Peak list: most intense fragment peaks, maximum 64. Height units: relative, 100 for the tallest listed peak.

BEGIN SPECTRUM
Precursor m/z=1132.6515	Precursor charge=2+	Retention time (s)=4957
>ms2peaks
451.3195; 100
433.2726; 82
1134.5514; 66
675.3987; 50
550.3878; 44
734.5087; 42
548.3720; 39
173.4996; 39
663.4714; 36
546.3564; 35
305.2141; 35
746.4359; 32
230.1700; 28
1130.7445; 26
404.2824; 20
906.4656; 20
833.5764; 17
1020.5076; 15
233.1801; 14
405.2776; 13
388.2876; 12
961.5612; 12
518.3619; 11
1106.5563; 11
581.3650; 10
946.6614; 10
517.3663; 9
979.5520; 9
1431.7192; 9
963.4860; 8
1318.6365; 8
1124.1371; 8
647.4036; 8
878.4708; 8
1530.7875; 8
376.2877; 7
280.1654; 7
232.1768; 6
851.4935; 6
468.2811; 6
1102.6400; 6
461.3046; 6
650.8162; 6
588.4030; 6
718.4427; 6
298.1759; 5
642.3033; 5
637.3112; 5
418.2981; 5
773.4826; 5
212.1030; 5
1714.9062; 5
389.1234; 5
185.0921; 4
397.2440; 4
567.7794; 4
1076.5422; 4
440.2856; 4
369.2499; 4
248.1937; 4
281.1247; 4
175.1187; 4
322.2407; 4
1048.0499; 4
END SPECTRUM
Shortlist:
1. (tmtpro)-QIEAC(cam)GGNPSLVALVK(tmtpro)	99%
Molecular formula: C87[13C]14H172N22[15N]4O29S
Precursor error: +1.3 ppm
Intensity explained: 73%
From protein: Geranylgeranyl pyrophosphate synthase (Ggps1, Q6F596)
Protein's organism: Rattus norvegicus
Neutral mass: 2263.288 Da
Stretches of unproven order: P9-S10
Interpreted peaks: y1 +K(tmtpro) 451.3195 | y2 +V 550.3878 | y3 +L 663.4714 | y4 +A 734.5087 | y5 +V 833.5764 | y6 +L 946.6614 | y8 +PS 1130.7445 | b1 +(tmtpro)-Q 433.2726 | b2 +I 546.3564 | b3 +E 675.3987 | b4 +A 746.4359 | b5 +C(cam) 906.4656 | b6 +G 963.4860 | b7 +G 1020.5076 | b8 +N 1134.5514 | b10 +PS 1318.6365 | b11 +L 1431.7192 | b12 +V 1530.7875 | b14 +AL 1714.9062 | a1 405.2776 | a2 518.3619 | a3 647.4036 | a4 718.4427 | a5 878.4708 | a8 1106.5563 | precursor-NH3 2+ 1124.1371 | internal-PS 185.0921 | internal-NP 212.1030 | internal-PSL-H2O 280.1654 | internal-PSL 298.1759 | internal-C(cam)GGN 389.1234 | internal-PSLV 397.2440 | internal-PSLVA 468.2811 | internal-PSLVAL 581.3650 | intact tag 305.2141

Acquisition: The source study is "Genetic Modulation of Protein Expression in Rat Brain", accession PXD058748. Source organism: Rattus norvegicus. The sample: material: whole brain. The protein sample was treated with trypsin for digestion. Instrument used: Orbitrap Fusion. Fragmentation used: HCD.